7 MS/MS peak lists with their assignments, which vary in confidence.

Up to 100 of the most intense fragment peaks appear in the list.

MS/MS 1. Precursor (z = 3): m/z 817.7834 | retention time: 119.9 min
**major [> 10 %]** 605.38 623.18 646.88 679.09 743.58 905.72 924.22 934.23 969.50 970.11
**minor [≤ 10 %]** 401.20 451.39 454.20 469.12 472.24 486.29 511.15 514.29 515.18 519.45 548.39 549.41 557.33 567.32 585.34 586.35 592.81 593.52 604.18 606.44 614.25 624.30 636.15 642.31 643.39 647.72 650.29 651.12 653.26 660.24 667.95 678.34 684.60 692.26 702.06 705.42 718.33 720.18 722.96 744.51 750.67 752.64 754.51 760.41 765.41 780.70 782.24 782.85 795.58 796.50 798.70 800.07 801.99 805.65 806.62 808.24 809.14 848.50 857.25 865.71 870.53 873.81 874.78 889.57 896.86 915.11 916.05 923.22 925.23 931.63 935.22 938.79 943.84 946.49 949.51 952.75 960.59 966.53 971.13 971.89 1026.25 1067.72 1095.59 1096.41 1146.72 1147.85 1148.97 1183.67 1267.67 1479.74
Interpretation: GDLDIAGPNLEGDFK(tmtpro)GPK(tmtpro) (0.99)
Fragment matches:
| m/z | ion |
|---|---|
| 401.20 | b4 |
| 451.39 | y1 |
| 486.29 | a5 |
| 514.29 | b5 |
| 515.18 | b5 13C |
| 519.45 | y4^2 |
| 548.39 | y2 |
| 549.41 | y2 13C |
| 585.34 | b6 |
| 586.35 | b6 13C |
| 605.38 | y3 |
| 606.44 | y3 13C |
| 623.18 | y12^3 |
| 642.31 | b7 |
| 643.39 | b7 13C |
| 646.88 | y13^3 |
| 679.09 | y7^2 |
| 684.60 | y14^3 |
| 743.58 | y8^2 |
| 800.07 | y9^2 |
| 857.25 | y10^2 |
| 905.72 | y11^2 |
| 915.11 | b15-H2O^2 |
| 924.22 | b15^2 |
| 934.23 | y12^2 |
| 952.75 | b16^2 |
| 966.53 | b10 |
| 969.50 | y13^2 |
| 1026.25 | y14^2 |
| 1095.59 | b11 |
| 1096.41 | b11 13C |

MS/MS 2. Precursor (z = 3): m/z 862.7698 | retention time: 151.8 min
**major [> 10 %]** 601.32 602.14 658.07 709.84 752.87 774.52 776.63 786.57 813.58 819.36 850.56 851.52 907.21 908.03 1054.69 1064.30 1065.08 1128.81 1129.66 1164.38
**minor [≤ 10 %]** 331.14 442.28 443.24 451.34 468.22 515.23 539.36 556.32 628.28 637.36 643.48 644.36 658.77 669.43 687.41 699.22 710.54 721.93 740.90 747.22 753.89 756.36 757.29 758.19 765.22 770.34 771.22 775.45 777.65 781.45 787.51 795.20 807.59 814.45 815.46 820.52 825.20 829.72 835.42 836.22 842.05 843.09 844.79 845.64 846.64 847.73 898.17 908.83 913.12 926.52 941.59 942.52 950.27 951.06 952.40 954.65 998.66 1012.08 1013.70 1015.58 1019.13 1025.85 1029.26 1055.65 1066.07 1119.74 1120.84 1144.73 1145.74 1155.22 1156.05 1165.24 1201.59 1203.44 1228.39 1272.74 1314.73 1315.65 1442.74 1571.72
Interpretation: (tmtpro)-YC(cam)GQLQM(ox)IQEQISNLEAQI (0.90)
Fragment matches:
| m/z | ion |
|---|---|
| 658.07 | b8^2 |
| 669.43 | y6-H2O |
| 687.41 | y6 |
| 756.36 | y7-H2O |
| 774.52 | y7 |
| 775.45 | y7 13C |
| 786.57 | b10^2 |
| 813.58 | b4 |
| 814.45 | b4 13C |
| 850.56 | b11^2 |
| 907.21 | b12^2 |
| 926.52 | b5 |
| 1015.58 | y9 |
| 1054.69 | b6 |
| 1064.30 | b15^2 |
| 1128.81 | b16^2 |
| 1144.73 | y10 |
| 1145.74 | y10 13C |
| 1164.38 | b17^2 |
| 1201.59 | b7 |
| 1272.74 | y11 |
| 1314.73 | b8 |
| 1315.65 | b8 13C |
| 1442.74 | b9 |
| 1571.72 | b10 |

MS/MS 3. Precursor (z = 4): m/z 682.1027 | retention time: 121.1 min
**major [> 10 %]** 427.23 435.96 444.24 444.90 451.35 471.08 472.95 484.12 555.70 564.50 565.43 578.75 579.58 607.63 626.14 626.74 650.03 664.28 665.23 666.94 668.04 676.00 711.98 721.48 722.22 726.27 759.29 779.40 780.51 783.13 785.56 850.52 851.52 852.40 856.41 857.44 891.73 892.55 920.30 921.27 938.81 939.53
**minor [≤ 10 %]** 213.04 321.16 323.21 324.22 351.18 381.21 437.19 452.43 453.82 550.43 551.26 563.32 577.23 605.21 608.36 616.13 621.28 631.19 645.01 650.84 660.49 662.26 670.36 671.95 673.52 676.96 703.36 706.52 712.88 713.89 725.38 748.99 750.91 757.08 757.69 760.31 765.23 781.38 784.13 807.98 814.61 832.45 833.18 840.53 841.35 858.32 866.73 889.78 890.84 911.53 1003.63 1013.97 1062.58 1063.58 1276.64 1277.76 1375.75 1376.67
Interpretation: (tmtpro)-MDIDAPDVDVH(cam)GPDWHLK(tmtpro) (0.30); or (tmtpro)-MDIDAPDVDVHGPDWH(cam)LK(tmtpro) (0.25); or (tmtpro)-MDIDAPDVDVHGPD(cam)WHLK(tmtpro) (0.20); or other (0.25)
Fragment matches for the leading candidate:
| m/z | ion |
|---|---|
| 444.24 | y4^2 |
| 451.35 | y1 |
| 452.43 | y1 13C |
| 484.12 | y9^3 |
| 551.26 | b2 |
| 555.70 | y11^3 |
| 564.50 | y2 |
| 565.43 | y2 13C |
| 626.14 | y13^3 |
| 650.03 | y14^3 |
| 664.28 | b3 |
| 676.00 | y8^2 |
| 721.48 | b16^3 |
| 725.38 | y9^2 |
| 759.29 | b17^3 |
| 779.40 | b4 |
| 780.51 | b4 13C |
| 783.13 | y10^2 |
| 785.56 | b11^2 |
| 850.52 | b5 |
| 851.52 | b5 13C |
| 920.30 | b14^2 |
| 938.81 | y13^2 |
| 1062.58 | b7 |
| 1063.58 | b7 13C |
| 1276.64 | b9 |
| 1277.76 | b9 13C |
| 1375.75 | b10 |
| 1376.67 | b10 13C |

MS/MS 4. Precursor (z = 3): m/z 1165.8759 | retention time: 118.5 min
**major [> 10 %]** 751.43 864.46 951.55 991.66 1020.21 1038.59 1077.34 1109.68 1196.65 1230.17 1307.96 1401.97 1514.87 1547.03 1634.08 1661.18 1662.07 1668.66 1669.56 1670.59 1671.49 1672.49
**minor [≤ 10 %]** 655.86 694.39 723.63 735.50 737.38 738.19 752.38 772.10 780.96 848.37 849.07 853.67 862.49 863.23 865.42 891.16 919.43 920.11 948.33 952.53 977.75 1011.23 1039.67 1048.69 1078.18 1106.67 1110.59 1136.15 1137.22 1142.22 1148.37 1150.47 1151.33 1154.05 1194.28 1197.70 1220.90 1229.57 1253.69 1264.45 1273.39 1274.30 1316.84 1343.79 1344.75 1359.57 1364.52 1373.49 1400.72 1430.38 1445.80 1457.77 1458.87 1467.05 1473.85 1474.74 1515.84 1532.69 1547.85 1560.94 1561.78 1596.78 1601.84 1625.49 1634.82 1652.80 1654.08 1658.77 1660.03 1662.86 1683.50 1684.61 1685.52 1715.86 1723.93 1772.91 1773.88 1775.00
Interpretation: (tmtpro)-VC(cam)GR(me)GGGGSFGYSYGGGSGGGFSASSLGGGFGGGSR (0.80); or other (0.20)
Fragment matches:
| m/z | ion |
|---|---|
| 694.39 | y8 |
| 751.43 | y9 |
| 752.38 | y9 13C |
| 780.96 | b13^2 |
| 862.49 | b14^2 |
| 864.46 | y10 |
| 865.42 | y10 13C |
| 948.33 | b17^2 |
| 951.55 | y11 |
| 952.53 | y11 13C |
| 991.66 | b18^2 or a8 |
| 1020.21 | b19^2 |
| 1038.59 | y12 |
| 1039.67 | y12 13C |
| 1048.69 | b20^2 |
| 1077.34 | b21^2 |
| 1106.67 | b9 |
| 1109.68 | y13 |
| 1110.59 | y13 13C |
| 1150.47 | b22^2 |
| 1194.28 | b23^2 |
| 1196.65 | y14 |
| 1197.70 | y14 13C |
| 1253.69 | b10 |
| 1273.39 | b25^2 |
| 1316.84 | b26^2 |
| 1343.79 | y15 |
| 1344.75 | y15 13C |
| 1373.49 | b27^2 |
| 1400.72 | y16 |
| 1401.97 | b28^2 |
| 1430.38 | b29^2 |
| 1445.80 | a12 |
| 1457.77 | y17 |
| 1458.87 | b30^2 |
| 1473.85 | b12 |
| 1474.74 | b12 13C |
| 1514.87 | y18 |
| 1515.84 | y18 13C |
| 1547.03 | y35^2 |
| 1560.94 | b32^2 or b13 |
| 1601.84 | y19 |
| 1658.77 | y20 |
| 1661.18 | b35^2 |
| 1715.86 | y21 |
| 1723.93 | b14 |
| 1772.91 | y22 |
| 1773.88 | y22 13C |

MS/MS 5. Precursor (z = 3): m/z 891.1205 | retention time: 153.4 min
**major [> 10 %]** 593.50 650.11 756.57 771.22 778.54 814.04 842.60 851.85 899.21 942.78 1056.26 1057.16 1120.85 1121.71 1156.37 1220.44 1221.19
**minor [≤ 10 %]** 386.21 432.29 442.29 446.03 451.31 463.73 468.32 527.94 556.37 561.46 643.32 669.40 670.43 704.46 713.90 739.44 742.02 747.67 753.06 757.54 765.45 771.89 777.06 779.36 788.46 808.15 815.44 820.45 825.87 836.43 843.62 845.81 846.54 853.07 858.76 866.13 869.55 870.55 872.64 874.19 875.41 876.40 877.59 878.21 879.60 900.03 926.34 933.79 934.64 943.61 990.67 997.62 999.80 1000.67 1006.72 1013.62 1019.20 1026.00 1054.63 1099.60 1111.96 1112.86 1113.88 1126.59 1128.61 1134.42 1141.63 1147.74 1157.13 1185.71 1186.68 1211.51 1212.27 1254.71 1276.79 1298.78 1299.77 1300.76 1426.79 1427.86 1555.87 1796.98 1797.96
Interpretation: (tmtpro)-YC(cam)GQLQMIQEQISNLEAQIT (0.90)
Fragment matches:
| m/z | ion |
|---|---|
| 468.32 | b1 |
| 593.50 | b7^2 |
| 650.11 | b8^2 |
| 771.22 | y7-NH3 or b17^3 |
| 778.54 | b10^2 |
| 788.46 | y7 |
| 842.60 | b11^2 |
| 875.41 | y8 |
| 876.40 | y8 13C |
| 899.21 | b12^2 |
| 926.34 | b5 |
| 942.78 | b13^2 |
| 990.67 | b14-H2O^2 |
| 1054.63 | b6 |
| 1056.26 | b15^2 |
| 1120.85 | b16^2 |
| 1156.37 | b17^2 |
| 1185.71 | b7 |
| 1186.68 | b7 13C |
| 1220.44 | b18^2 |
| 1298.78 | b8 |
| 1299.77 | b8 13C |
| 1426.79 | b9 |
| 1427.86 | b9 13C |
| 1555.87 | b10 |
| 1796.98 | b12 |
| 1797.96 | b12 13C |

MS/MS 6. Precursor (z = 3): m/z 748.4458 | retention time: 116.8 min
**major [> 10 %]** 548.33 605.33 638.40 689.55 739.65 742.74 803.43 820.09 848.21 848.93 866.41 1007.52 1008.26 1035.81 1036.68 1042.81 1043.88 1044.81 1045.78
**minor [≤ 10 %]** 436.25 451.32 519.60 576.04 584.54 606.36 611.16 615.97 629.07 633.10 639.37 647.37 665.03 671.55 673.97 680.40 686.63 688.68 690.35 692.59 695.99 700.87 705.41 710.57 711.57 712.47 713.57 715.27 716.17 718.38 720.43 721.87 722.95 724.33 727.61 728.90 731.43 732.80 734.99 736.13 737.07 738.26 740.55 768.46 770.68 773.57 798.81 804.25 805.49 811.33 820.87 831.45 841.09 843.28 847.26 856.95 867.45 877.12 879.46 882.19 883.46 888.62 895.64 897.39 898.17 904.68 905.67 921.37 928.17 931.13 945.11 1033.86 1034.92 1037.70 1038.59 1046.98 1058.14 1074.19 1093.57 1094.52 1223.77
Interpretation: (tmtpro)-MSDIDLNLK(tmtpro)GPK(tmtpro) (0.99)
Fragment matches:
| m/z | ion |
|---|---|
| 436.25 | b1 |
| 451.32 | y1 |
| 519.60 | y4^2 |
| 548.33 | y2 |
| 576.04 | y5^2 |
| 605.33 | y3 |
| 606.36 | y3 13C |
| 638.40 | b3 |
| 639.37 | b3 13C |
| 689.55 | y7^2 |
| 742.74 | parent-H2O^3 |
| 803.43 | y9^2 |
| 820.09 | b9^2 |
| 848.93 | b10^2 |
| 866.41 | b5 |
| 867.45 | b5 13C |
| 1093.57 | b7 |
| 1094.52 | b7 13C |

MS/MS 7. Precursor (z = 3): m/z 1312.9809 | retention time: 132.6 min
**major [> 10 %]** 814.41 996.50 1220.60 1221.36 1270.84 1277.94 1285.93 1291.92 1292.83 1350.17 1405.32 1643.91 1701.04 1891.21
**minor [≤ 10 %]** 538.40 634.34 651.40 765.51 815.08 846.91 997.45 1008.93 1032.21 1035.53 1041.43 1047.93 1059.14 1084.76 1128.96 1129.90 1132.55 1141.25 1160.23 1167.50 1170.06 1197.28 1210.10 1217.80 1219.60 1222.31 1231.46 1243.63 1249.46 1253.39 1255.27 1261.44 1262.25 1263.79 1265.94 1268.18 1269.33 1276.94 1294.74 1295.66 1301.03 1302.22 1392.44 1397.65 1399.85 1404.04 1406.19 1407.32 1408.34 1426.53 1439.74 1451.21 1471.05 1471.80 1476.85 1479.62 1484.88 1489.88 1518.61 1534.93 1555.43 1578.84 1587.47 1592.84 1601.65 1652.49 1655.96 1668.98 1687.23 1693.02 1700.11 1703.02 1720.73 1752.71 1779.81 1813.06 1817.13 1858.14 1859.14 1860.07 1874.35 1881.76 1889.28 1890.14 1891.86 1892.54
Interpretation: (tmtpro)-EAESC(cam)DC(cam)LQGFQ(deam)LTHSLGGGTGSGM(ox)GTLLISK(tmtpro) (0.60); or (tmtpro)-EAESC(cam)DC(cam)LQGFQ(deam)LTHSLGGGTGSGM(ox)GTLLLSK(tmtpro) (0.10); or other (0.30)
Fragment matches for the leading candidate:
| m/z | ion |
|---|---|
| 538.40 | y2 |
| 634.34 | b3 |
| 651.40 | y3 |
| 996.50 | b6 |
| 997.45 | b6 13C |
| 1035.53 | y7 |
| 1170.06 | b18^2 |
| 1270.84 | y23^2 |
| 1277.94 | b21^2 |
| 1397.65 | b9 |
| 1484.88 | y12 |
| 1601.65 | b11 |
| 1643.91 | b29^2 |
| 1652.49 | y29^2 |
| 1655.96 | y15 |
| 1700.11 | b30^2 |

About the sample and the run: Biological source: Homo sapiens. Proteolysis: trypsin. Peptides were fragmented with CID and the spectra were recorded on Orbitrap Fusion. The fragment scans are low resolution (about ±0.5 m/z).